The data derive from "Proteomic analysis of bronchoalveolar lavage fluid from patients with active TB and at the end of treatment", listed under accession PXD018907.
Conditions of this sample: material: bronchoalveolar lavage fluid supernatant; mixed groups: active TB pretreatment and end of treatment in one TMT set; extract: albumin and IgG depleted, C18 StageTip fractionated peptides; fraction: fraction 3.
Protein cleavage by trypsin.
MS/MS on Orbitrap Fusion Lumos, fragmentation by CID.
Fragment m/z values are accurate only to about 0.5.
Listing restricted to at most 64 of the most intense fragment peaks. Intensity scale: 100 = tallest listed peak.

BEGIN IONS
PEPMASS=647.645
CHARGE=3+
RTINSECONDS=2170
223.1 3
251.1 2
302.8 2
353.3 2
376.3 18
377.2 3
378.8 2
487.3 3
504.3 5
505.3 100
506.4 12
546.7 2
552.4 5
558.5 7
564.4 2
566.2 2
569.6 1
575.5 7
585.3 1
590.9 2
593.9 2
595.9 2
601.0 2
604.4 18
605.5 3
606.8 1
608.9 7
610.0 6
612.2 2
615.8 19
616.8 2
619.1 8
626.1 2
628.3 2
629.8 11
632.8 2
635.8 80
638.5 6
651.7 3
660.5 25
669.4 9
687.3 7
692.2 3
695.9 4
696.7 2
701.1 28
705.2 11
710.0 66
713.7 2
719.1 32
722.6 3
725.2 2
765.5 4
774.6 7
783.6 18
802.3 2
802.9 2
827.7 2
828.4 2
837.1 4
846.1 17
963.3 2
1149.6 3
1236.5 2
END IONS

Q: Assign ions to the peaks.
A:
| m/z | ion |
|---|---|
| 376.3 | y1+ |
| 505.3 | y2+ |
| 604.4 | y3+ |
| 302.8 | y3++ |
| 608.9 | y9++ |
| 722.6 | y11++ |
| 846.1 | y13++ |
| 564.4 | y13+++ |
| 626.1 | b5+ |
| 725.2 | b6+ |
| 1149.6 | b10+ |
| 575.5 | b10++ |
| 1236.5 | b11+ |
| 619.1 | b11++ |
| 669.4 | b12++ |
| 719.1 | b13++ |
| 783.6 | b14++ |
| 487.3 | y2-H2O+ |
| 837.1 | y13-H2O++ |
| 566.2 | b10-H2O++ |
| 660.5 | b12-H2O++ |
| 710.0 | b13-H2O++ |
| 223.1 | a2+ |
| 377.2 | y1+ isotope |
| 506.4 | y2+ isotope |
| 605.5 | y3+ isotope |

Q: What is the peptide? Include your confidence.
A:
1) SYSC[Carbamidomethyl]QVTHEGSTVEK[TMT6plex], 0.99

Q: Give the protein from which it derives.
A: Immunoglobulin lambda-1 light chain (P0DOX8), residues 194 to 208 (shared; other genes: 5).

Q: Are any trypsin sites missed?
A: There are none.